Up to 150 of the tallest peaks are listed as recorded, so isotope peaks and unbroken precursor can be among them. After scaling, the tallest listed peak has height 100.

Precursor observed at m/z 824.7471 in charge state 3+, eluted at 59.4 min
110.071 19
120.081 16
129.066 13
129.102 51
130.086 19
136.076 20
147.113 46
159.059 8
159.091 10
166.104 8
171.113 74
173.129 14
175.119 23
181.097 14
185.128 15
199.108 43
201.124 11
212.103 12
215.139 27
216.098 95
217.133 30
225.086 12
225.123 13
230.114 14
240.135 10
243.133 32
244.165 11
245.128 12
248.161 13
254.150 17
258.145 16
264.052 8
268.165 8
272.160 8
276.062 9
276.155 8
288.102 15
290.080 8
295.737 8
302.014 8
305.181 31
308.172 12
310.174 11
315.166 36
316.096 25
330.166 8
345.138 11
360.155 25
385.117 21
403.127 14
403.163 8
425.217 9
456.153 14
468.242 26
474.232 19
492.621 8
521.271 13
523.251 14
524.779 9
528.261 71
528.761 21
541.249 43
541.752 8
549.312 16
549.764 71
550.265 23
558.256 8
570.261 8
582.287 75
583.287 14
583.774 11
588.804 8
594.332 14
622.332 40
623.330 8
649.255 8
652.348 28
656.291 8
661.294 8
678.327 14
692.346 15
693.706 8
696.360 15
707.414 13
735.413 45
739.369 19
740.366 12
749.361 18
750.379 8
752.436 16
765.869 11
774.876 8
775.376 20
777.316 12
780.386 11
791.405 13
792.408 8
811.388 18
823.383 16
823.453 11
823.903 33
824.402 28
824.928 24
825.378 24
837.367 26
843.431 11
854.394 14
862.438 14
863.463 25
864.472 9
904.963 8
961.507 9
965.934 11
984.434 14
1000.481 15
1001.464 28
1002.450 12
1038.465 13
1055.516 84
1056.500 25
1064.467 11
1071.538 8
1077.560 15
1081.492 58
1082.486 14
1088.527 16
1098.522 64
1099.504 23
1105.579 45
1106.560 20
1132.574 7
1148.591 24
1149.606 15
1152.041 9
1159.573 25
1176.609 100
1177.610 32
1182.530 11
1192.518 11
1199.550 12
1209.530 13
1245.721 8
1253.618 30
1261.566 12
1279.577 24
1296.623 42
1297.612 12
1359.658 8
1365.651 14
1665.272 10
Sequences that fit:
1) TNVLGHLQQGGAPTPFDRN(deam)YGTK (confidence 75%)
2) TNVLGHLQQGGAPTPFDR(cit)NYGTK (confidence 20%)
Protein match: ATP-dependent 6-phosphofructokinase, liver type (PFKL, P17858); Position in protein: 655-677; Species: Homo sapiens; Neutral mass: 2471.219 Da
Explained peaks under the best match:
110.071: imm H
120.081: imm F
129.066: internal GA
129.102: y1-H2O
130.086: y1-NH3
136.076: imm Y
147.113: y1
171.113: internal LG
181.097: internal PT-H2O
199.108: internal PT
216.098: b2
217.133: internal PF-CO
245.128: internal PF
248.161: y2
305.181: y3
308.172: internal LGH
315.166: b3
360.155: internal PFD
468.242: y4
524.779: b10++
541.249: y9-NH3++
541.752: y9-NH3++ isotope
549.764: y9++
550.265: y9++ isotope
558.256: internal PTPFD
588.804: b12++
594.332: a6
622.332: b6
623.330: b6 isotope
707.414: a7
735.413: b7
739.369: y6
740.366: y6 isotope
837.367: y7-NH3
854.394: y7
863.463: b8
864.472: b8 isotope
984.434: y8-NH3
1001.464: y8
1081.492: y9-NH3
1082.486: y9-NH3 isotope
1098.522: y9
1105.579: b11
1159.573: b12-NH3
1176.609: b12
1177.610: b12 isotope
1182.530: y10-NH3
1279.577: y11-NH3
1296.623: y11

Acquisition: Organism of origin: Homo sapiens. Experimental condition: clinical group: histologically normal; time: adult; material: spinal cord; extract: SDS-PAGE gel protein fractionation; method: gel fractionation, LTQ Orbitrap Elite; fraction: 10. Cleaved with trypsin. Acquired with HCD fragmentation.